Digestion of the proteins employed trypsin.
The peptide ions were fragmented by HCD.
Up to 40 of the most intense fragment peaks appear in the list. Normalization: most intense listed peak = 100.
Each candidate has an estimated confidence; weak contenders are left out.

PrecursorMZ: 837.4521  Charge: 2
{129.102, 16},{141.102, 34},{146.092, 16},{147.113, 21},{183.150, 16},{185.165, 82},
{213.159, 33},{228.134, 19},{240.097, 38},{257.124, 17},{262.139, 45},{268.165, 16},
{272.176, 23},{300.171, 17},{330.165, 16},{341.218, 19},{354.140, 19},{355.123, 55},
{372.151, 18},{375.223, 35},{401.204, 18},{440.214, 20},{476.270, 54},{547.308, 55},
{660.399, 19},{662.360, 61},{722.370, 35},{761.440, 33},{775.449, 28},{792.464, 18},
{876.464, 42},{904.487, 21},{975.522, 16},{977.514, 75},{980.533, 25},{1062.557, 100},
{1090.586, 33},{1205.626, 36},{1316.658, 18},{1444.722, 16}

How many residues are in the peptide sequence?
Its length is 15 residues.

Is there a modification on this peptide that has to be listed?
No, none.

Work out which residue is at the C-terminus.
Lysine (K).

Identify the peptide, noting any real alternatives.
LVQQDLTDTLATLDK
Est. probability: 0.99
Alternative assignments: none close

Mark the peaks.
147.113 is y1, 262.139 is y2, 375.223 is y3, 476.270 is y4, 547.308 is y5, 761.440 is y7, 876.464 is y8, 977.514 is y9, 1205.626 is y11, 213.159 is b2, 341.218 is b3, 129.102 is y1-H2O, 1316.658 is y12-NH3, 1444.722 is y13-NH3, 722.370 is y13-H2O 2+, 185.165 is a2, 228.134 is internal VQ, 257.124 is internal QQ, 330.165 is internal DLT, 372.151 is internal QQD, 401.204 is internal DTLA

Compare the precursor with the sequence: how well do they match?
+0.8 ppm, based on a calculated m/z of 837.4514.

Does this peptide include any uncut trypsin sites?
It has none.